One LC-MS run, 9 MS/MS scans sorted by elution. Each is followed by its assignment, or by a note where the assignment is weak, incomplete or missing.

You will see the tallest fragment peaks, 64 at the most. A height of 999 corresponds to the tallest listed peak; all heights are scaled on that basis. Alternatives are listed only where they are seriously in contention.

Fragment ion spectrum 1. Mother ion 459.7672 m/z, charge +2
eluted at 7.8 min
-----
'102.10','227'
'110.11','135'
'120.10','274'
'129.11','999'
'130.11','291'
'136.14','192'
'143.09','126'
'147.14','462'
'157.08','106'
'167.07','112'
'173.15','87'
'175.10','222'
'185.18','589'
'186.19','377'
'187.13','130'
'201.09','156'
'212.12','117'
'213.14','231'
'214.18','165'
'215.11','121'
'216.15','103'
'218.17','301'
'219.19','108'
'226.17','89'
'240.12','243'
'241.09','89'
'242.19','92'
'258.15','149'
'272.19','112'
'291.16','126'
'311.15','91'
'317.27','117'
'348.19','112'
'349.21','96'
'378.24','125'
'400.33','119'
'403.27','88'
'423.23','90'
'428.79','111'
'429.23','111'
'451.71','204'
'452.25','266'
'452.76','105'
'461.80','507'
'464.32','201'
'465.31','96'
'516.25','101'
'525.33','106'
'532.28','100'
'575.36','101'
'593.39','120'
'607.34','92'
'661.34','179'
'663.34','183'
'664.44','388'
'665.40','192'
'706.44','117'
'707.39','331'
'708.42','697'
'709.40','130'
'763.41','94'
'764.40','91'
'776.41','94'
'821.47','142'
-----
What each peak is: 129.11 y1-18 | 147.14 y1 | 185.18 a2 | 213.14 b2 | 291.16 y3 | 378.24 y4 | 706.44 y7
Top hit: VITNLSSGK
Probability: 65%

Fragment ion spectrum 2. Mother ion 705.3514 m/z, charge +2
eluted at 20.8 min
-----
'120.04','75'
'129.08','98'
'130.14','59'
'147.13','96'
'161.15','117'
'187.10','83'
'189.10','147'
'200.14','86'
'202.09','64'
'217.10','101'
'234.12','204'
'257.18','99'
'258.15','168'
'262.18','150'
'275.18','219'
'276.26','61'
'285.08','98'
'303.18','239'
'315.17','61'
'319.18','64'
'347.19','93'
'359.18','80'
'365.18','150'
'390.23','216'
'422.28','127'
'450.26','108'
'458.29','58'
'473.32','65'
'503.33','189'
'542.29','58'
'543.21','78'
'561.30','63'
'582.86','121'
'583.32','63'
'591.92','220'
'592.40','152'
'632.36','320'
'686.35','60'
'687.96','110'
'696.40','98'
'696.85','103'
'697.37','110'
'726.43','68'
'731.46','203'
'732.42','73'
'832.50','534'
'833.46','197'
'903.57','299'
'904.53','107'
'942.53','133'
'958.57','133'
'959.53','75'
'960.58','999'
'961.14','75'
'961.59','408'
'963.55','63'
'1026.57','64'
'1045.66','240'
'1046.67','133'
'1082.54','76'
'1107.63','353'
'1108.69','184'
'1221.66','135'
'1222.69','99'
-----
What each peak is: none
Top hit: unknown

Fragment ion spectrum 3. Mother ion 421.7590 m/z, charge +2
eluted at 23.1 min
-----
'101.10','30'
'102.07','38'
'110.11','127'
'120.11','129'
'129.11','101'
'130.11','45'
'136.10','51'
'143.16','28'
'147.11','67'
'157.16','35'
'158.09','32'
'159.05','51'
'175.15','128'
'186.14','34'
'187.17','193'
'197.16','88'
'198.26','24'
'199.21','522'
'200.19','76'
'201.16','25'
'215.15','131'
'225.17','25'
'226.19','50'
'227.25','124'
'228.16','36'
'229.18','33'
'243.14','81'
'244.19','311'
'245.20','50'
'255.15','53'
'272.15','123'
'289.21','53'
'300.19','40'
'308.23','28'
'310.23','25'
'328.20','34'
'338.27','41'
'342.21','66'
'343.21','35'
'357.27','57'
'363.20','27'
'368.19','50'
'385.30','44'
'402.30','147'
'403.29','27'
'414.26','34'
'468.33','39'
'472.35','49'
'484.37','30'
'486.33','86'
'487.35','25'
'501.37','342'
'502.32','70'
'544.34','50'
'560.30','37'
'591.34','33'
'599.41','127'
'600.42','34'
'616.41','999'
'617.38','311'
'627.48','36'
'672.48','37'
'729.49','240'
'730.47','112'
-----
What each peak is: 157.16 y1-18 | 175.15 y1 | 199.21 a2 | 227.25 b2 | 272.15 y2-17 | 289.21 y2 | 342.21 b3 | 385.30 y3-17 | 402.30 y3 | 403.29 y3 13C | 484.37 y4-17 | 501.37 y4 | 502.32 y4 13C | 599.41 y5-17 | 600.42 y5-17 13C | 616.41 y5 | 617.38 y5 13C | 729.49 y6 | 730.47 y6 13C
Top hit: LLDVLNR
Probability: 90%

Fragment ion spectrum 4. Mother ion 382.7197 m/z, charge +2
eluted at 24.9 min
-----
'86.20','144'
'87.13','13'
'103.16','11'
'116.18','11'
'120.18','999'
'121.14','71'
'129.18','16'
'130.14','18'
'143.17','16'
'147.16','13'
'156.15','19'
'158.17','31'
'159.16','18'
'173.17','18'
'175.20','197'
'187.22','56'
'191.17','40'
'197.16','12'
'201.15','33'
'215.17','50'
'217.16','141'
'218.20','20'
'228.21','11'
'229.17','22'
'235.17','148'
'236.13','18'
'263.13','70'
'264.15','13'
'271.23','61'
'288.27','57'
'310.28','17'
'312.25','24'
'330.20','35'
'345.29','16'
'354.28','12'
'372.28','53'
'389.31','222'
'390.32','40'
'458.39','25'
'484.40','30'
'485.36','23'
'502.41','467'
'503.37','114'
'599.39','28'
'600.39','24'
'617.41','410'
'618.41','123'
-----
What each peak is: 86.20 imm. L/I | 120.18 imm. F | 201.15 y2-17 | 372.28 y4-18
Top hit: GIGFATAK
Probability: 60%

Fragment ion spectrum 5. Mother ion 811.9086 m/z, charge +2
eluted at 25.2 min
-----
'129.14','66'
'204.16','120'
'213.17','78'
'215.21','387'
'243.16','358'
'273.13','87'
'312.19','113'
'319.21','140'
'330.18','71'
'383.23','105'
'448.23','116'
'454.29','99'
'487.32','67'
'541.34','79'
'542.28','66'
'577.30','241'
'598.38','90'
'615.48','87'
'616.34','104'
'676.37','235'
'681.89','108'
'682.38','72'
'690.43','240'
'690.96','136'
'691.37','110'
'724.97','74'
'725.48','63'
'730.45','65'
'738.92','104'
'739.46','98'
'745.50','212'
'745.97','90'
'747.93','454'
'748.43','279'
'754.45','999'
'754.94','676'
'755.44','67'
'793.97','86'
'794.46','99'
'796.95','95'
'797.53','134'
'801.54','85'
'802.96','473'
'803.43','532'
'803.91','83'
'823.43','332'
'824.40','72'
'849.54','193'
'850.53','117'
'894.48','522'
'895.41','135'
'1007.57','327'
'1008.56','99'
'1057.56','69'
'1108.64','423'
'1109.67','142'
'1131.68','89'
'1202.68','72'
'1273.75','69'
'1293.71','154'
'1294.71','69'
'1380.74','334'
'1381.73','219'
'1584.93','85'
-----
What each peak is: none
Top hit: not identified

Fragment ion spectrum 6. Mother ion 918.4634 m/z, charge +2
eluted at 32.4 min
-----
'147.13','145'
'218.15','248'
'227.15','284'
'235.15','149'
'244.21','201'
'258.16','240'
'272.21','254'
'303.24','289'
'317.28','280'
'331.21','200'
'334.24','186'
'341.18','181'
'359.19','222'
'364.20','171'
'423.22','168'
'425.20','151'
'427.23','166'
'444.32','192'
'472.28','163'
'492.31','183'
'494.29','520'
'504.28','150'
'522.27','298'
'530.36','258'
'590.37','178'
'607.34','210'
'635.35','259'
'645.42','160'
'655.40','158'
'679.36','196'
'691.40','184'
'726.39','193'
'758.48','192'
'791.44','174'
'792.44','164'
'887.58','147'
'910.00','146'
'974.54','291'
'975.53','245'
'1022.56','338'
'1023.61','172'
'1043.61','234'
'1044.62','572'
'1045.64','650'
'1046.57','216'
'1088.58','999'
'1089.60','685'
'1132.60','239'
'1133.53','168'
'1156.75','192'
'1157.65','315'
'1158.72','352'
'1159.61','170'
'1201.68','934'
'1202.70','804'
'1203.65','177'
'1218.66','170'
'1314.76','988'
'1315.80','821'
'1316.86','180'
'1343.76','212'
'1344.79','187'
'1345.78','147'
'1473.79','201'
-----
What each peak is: 303.24 y3 | 423.22 b4 | 444.32 y8^2 | 494.29 a5 | 504.28 b5-18 | 522.27 b5 | 530.36 y5 | 607.34 a6 | 635.35 b6 | 645.42 y6 | 758.48 y7 | 887.58 y8 | 974.54 y9 | 1088.58 y10 | 1089.60 y10 13C | 1201.68 y11 | 1202.70 y11 13C | 1314.76 y12 | 1315.80 y12 13C
Top hit: YSDGVIINSELDNIGAR
Probability: 99%

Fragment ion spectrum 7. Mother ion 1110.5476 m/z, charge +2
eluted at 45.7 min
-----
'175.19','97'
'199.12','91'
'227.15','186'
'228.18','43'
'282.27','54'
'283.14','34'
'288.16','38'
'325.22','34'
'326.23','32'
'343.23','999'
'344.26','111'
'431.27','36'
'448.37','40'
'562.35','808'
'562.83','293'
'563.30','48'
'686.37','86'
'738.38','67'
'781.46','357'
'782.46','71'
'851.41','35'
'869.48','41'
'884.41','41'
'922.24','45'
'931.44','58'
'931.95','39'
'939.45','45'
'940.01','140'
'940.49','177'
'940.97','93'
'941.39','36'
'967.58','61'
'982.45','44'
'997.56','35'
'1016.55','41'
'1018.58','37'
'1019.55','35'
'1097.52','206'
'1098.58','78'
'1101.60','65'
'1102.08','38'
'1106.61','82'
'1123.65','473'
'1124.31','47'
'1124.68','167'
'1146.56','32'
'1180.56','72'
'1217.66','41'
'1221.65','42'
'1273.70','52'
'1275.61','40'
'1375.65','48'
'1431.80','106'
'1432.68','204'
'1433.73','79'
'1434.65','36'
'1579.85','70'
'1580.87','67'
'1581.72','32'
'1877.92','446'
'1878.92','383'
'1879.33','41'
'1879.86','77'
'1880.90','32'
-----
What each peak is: 175.19 y1 | 325.22 y3-18 | 343.23 y3 | 562.35 y10^2 | 686.37 y6 | 738.38 b7-18 | 851.41 b8-18 | 869.48 b8 | 939.45 b17^2 | 982.45 b9 | 1016.55 y18^2 | 1097.52 b10 | 1098.58 b10 13C | 1101.60 precursor-18^2 | 1106.61 y10-17 | 1123.65 y10 | 1221.65 y11-17 | 1877.92 b17 | 1878.92 b17 13C
Top hit: MGMFGTMIIDPAIRPMDPAR
Probability: 90%

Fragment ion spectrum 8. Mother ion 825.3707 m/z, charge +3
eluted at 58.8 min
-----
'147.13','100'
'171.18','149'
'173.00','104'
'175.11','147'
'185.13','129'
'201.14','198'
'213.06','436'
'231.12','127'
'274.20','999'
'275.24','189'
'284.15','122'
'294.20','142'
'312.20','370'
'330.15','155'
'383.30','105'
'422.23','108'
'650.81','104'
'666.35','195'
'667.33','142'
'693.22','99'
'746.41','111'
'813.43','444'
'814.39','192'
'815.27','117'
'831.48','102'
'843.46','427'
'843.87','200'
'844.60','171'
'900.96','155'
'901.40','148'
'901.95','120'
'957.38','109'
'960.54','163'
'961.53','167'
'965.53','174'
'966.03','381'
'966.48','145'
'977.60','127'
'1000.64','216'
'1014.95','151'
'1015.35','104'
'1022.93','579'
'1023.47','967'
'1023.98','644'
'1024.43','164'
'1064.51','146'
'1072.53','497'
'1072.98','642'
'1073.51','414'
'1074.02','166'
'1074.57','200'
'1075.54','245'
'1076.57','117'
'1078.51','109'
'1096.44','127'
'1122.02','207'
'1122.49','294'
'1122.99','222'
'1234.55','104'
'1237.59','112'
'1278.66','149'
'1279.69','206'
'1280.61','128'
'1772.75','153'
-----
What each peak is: none
Top hit: no reliable match

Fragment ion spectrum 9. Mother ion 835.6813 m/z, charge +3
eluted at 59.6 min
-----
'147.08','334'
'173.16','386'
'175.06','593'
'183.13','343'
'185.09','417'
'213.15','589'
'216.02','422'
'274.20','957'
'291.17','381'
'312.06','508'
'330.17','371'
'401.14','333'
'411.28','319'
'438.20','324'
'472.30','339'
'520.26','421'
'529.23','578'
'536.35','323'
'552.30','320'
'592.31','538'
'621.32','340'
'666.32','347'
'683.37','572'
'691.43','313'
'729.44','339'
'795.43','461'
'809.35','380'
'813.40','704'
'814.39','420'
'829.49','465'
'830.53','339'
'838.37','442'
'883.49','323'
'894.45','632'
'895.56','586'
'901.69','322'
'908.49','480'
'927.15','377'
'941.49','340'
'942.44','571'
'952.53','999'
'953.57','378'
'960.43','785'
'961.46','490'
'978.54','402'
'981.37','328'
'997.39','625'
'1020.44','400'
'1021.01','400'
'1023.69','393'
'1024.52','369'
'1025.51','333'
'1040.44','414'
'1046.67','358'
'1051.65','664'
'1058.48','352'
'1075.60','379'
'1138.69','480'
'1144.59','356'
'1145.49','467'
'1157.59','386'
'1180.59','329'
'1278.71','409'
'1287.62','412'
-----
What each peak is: none
Top hit: none found

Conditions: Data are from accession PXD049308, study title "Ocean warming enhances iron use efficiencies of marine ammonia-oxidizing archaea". Taxon: Nitrosopumilus maritimus SCM1. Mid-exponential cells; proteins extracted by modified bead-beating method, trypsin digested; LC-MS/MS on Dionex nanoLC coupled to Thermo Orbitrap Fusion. Recorded for this sample: strain: SCM1; material: whole cells; medium: trace metal clean medium with 1 mM ammonia. The proteins were cleaved with trypsin. Spectra were acquired on Orbitrap Fusion. Fragment m/z values are accurate only to about 0.5.